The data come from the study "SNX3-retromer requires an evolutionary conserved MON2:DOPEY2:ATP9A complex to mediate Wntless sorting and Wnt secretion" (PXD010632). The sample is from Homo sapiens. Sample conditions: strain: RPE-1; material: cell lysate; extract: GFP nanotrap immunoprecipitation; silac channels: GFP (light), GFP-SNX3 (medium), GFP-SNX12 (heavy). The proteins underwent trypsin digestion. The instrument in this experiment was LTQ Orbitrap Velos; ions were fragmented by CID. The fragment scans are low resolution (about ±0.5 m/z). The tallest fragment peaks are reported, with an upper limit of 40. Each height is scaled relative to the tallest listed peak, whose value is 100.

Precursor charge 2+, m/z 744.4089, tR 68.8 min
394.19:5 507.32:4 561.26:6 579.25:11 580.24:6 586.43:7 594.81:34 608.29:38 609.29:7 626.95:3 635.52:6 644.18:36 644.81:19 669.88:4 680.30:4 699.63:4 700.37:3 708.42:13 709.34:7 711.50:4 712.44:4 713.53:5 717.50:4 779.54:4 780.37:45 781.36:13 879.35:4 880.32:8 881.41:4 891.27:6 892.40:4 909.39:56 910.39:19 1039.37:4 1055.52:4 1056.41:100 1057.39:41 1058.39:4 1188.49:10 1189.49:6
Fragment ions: 394.19 = y3 +VNR(+6); 507.32 = y4 +L; 608.29 = y5 +T; 780.37 = y7 +GD; 909.39 = y8 +E; 1056.41 = y9 +F; 1188.49 = y10 +K(+4); 594.81 = y10++; 644.18 = y11++ +V; 579.25 = b5; 708.42 = b6 +E; 880.32 = b8 +GD; 1039.37 = y9-NH3; 561.26 = b5-H2O; 680.30 = a6; 580.24 = b5 13C; 609.29 = y5 13C; 709.34 = b6 13C; 781.36 = y7 13C; 881.41 = b8 13C; 910.39 = y8 13C; 1057.39 = y9 13C; 1189.49 = y10 13C
What it could be: {"AEVK(+4)FEGDTLVNR(+6)": 0.99}
Modified residues: a SILAC label on K4 and a heavy SILAC label on R13; Bond coverage: 8 of 12; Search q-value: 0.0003; Protein's organism: Aequorea victoria; Precursor neutral mass: 1486.803 Da